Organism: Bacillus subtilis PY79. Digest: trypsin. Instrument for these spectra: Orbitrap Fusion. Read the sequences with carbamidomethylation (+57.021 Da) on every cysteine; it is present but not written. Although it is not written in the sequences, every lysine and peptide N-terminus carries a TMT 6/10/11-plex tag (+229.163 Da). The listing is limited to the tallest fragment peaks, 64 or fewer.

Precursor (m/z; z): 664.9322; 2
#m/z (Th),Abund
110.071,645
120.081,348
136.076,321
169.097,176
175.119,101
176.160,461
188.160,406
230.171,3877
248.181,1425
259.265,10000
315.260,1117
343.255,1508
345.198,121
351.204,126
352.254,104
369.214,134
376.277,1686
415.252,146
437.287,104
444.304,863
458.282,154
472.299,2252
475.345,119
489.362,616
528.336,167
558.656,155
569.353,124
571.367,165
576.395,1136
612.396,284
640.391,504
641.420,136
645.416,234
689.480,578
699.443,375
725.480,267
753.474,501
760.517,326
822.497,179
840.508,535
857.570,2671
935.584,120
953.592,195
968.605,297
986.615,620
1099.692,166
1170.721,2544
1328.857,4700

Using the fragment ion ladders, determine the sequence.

Given a precursor m/z of 664.9322 and a charge of 2+, the neutral mass equals 1327.850 Da.

y ladder as read from the C-terminus, with water plus a proton (19.018) as the base:
y1 376.277: +357.259 = K(+229.16)
y2 489.362: +113.085 = L/I
y3 576.395: +87.033 = S
y4 689.480: +113.085 = L/I
y5 760.517: +71.037 = A
y6 857.570: +97.053 = P
y7 986.615: +129.045 = E
MH+ - last y ion: 342.24 = L/I with the terminal +229.16

b ladder, read from the N-terminal end, beginning with a proton (1.007):
b1 343.255: +342.248 = L/I with the terminal +229.16
b2 472.299: +129.044 = E
b3 569.353: +97.054 = P
b4 640.391: +71.038 = A
b5 753.474: +113.083 = L/I
b6 840.508: +87.034 = S
b7 953.592: +113.084 = L/I
How far from the last b ion to MH+ minus water? 357.25 = K(+229.16)

Sequence matched: LEPALSLK (theoretical mass 1327.848 Da). Note that the steps do not separate L from I.

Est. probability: 99%
Annotated peaks:
m/z 230.171: tag ion
m/z 315.260: a1
m/z 343.255: b1
m/z 369.214: internal PALS
m/z 376.277: y1
m/z 444.304: a2
m/z 472.299: b2
m/z 489.362: y2
m/z 569.353: b3
m/z 576.395: y3
m/z 612.396: a4
m/z 640.391: b4
m/z 689.480: y4
m/z 725.480: a5
m/z 753.474: b5
m/z 760.517: y5
m/z 822.497: b6-H2O
m/z 840.508: b6
m/z 857.570: y6
m/z 935.584: b7-H2O
m/z 953.592: b7
m/z 968.605: y7-H2O
m/z 986.615: y7
m/z 1328.857: parent